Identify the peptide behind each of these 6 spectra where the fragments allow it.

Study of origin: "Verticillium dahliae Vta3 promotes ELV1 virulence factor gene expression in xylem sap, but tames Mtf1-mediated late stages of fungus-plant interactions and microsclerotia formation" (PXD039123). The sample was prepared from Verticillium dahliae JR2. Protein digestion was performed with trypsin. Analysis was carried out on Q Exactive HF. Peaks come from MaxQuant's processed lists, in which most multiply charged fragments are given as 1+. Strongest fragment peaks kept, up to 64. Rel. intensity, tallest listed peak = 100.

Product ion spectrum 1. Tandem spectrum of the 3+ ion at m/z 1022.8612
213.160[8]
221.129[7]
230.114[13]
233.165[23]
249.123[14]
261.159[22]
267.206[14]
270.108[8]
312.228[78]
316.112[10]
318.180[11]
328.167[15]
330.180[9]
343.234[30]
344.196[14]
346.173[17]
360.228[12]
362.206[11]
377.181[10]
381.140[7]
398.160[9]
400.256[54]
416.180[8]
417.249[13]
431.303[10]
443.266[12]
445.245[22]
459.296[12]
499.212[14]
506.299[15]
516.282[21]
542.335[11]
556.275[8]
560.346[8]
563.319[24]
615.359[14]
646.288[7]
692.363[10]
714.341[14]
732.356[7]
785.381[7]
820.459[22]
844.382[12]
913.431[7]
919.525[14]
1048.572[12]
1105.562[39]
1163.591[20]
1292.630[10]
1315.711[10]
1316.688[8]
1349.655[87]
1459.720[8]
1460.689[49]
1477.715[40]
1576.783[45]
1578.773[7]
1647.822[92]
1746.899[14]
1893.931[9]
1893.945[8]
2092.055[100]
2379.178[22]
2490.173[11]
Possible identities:
1. VVIFTQGTEPTFVAVQGEDEVKE(cam)YPVK (confidence 35%)
2. VVIFTQGTEPTFVAVQGEDEVKEYPVK(cam) (confidence 30%)
The doubt is over which residue is modified.
Peak assignments (first sequence):
y3 343.234
y4 506.299
y5 692.363
y6 820.459
y7 919.525
y8 1048.572
y9 1163.591
y10 1292.630
y11 1349.655
y12 1477.715
y13 1576.783
y14 1647.822
y15 1746.899
y16 1893.945
y18 2092.055
y21 2379.178
b3 312.228
b4 459.296
b5 560.346
y8-NH3²⁺ 516.282
y12-H2O 1459.720
y12-NH3 1460.689
y22-NH3 2490.173
b5-H2O 542.335
a4 431.303
internal VI 213.160
internal FT-CO 221.129
internal TQ 230.114
internal IF-CO 233.165
internal FT 249.123
internal IF 261.159
internal FVA 318.180
internal PTF-H2O 328.167
internal IFT-H2O 344.196
internal PTF 346.173
internal VIF 360.228
internal IFT 362.206
internal FTQ 377.181
internal QGTE 416.180
internal FVAV 417.249
internal PTFV 445.245

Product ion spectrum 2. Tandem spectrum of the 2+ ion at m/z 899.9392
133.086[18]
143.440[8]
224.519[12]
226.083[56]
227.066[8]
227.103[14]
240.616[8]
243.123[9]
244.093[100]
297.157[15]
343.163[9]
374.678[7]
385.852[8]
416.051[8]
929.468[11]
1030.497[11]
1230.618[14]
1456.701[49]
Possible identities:
1. ENVPETVTPLAYETTI and a sodium ion in place of a proton (+21.982 Da), position not fixed by the fragments (confidence 40%)
Peak assignments:
y8 929.468
y9 1030.497
y11 1230.618
y13 1456.701
b2 244.093
b3 343.163
b2-H2O 226.083
b2-NH3 227.066
internal PE 227.103

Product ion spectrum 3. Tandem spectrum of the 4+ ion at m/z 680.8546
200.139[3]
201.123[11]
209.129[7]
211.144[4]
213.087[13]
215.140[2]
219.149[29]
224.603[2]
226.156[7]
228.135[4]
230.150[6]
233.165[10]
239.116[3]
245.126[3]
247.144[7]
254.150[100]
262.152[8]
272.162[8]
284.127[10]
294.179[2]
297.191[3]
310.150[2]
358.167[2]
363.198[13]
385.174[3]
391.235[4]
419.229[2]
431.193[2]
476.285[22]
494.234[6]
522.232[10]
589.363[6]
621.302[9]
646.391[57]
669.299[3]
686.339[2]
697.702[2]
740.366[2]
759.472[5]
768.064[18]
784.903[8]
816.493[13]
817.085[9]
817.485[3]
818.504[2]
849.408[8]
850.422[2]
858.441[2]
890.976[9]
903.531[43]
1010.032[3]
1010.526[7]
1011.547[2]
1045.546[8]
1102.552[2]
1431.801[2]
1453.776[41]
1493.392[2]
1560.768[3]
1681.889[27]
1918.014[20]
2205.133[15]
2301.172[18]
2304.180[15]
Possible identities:
1. ATVFPDATHVLDFGPGGISGLGILTSR, carrying a sodium ion in place of a proton (+21.982 Da) at an undetermined site (confidence 90%)
Peak assignments:
y2 262.152
y3 363.198
y4 476.285
y5 589.363
y6 646.391
y7 759.472
y8 816.493
y9 903.531
y15 1431.801
y16²⁺ 784.903
y17 1681.889
y18²⁺ 890.976
y19 1918.014
y20²⁺ 1010.032
y21²⁺ 1045.546
y22 2205.133
y23³⁺ 768.064
y24³⁺ 817.085
b3 272.162
b4 419.229
y2-NH3 245.126
b3-H2O 254.150
a4 391.235
internal TV 201.123
internal PD 213.087
internal LT 215.140
internal VF-CO 219.149
internal GGI 228.135
internal TH 239.116
internal VF 247.144
internal PDA 284.127
internal ATH 310.150
internal PDAT 385.174
internal FPDA 431.193
internal PDATH 522.232
internal PDATHV 621.302
y20²⁺ 13C 1010.526

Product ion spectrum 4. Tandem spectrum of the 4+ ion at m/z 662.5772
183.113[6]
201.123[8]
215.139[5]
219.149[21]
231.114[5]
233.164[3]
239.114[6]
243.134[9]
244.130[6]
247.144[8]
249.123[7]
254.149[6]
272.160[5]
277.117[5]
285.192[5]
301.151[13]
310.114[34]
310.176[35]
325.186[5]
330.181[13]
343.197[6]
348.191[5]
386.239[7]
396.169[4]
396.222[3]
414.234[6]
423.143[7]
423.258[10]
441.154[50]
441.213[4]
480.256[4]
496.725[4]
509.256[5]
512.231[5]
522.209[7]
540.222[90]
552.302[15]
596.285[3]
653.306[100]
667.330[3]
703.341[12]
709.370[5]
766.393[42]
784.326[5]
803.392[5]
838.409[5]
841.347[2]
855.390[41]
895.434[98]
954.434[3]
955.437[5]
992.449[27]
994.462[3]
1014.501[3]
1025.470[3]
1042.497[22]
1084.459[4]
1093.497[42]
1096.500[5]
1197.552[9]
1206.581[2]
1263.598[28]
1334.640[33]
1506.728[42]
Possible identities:
1. (cam)-DHMVLLEFVTAAGITHGMDELYK (confidence 50%)
2. DH(cam)MVLLEFVTAAGITHGMDELYK (confidence 20%)
The doubt is over which residue is modified.
Peak assignments (first sequence):
y2 310.176
y3 423.258
y4 552.302
y5 667.330
y7 855.390
y8 992.449
y8²⁺ 496.725
y9 1093.497
y10 1206.581
y11 1263.598
y12 1334.640
y13²⁺ 703.341
y14 1506.728
y15²⁺ 803.392
b2 310.114
b3 441.154
b4 540.222
b5 653.306
b6 766.393
b7 895.434
b8 1042.497
b3-H2O 423.143
b4-H2O 522.209
a4 512.231
a8 1014.501
internal VT-H2O 183.113
internal VT 201.123
internal IT 215.139
internal FV-CO 219.149
internal MV 231.114
internal TH 239.114
internal LE 243.134
internal TAA 244.130
internal FV 247.144
internal EF-CO 249.123
internal VTA-H2O 254.149
internal VTA 272.160
internal EF 277.117
internal TAAG 301.151
internal FVT-H2O 330.181
internal VTAA 343.197
internal FVT 348.191

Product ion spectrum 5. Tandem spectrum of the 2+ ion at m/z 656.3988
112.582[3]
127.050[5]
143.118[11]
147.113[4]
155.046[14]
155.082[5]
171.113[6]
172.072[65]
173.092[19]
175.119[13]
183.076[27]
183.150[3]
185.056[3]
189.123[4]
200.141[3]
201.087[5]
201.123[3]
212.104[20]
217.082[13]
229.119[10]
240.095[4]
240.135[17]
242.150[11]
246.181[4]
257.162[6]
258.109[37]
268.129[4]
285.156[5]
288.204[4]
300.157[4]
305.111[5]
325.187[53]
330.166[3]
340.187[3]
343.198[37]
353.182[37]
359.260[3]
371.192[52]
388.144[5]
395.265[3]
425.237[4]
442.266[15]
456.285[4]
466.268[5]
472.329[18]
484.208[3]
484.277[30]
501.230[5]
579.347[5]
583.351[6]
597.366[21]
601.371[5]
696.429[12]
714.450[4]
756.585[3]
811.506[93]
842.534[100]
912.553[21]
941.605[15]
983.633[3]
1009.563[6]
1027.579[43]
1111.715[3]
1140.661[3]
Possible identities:
1. EAGLVPSSVLIVK (confidence 99%)
Error: +1.6 ppm
Order not shown by the fragments: E1-A2, P6-I11
Peak assignments:
y1 147.113
y2 246.181
y8 842.534
y9 941.605
y11 1111.715
b2 201.087
b3 258.109
b4 371.192
b2-H2O 183.076
b3-H2O 240.095
b4-H2O 353.182
a2 173.092
a4 343.198
internal AGL 242.150
internal PSSVL 484.277

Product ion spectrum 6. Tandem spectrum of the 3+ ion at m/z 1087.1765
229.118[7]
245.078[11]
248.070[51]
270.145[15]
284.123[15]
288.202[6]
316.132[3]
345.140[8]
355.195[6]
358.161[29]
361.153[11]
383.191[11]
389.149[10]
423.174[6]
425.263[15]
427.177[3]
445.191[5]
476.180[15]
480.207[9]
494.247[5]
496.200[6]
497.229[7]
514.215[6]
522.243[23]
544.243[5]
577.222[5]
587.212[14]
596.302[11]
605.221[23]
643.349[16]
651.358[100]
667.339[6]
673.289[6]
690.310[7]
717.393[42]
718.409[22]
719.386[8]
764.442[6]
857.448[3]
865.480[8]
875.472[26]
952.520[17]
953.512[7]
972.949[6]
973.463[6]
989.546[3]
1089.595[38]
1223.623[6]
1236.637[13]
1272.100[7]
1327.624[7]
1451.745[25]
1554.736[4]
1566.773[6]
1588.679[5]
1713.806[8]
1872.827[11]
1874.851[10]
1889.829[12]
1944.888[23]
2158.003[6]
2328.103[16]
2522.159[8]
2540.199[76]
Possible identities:
1. SC(cam)IDELPDAVNVAC(cam)FDSQFHSTIPEHIR picked at isotope +2 (confidence 99%)
Order not shown by the fragments: S1-C2, P7-D8, A9-V10, N11-V12, A13-C14, S17-Q18, P24-E25, I27-R28
Peak assignments:
y2 288.202
y3 425.263
y5 651.358
y6 764.442
y7 865.480
y8 952.520
y9 1089.595
y10 1236.637
y12 1451.745
y13 1566.773
y14 1713.806
y16 1944.888
y16²⁺ 972.949
y18 2158.003
y20 2328.103
y22 2540.199
b2 248.070
b3 361.153
b4 476.180
b5 605.221
y22-H2O 2522.159
b5-H2O 587.212
internal ID 229.118
internal DE 245.078
internal PDA 284.123
internal IDE 358.161
internal PDAV 383.191
internal C(cam)ID 389.149
internal PDAVNV 596.302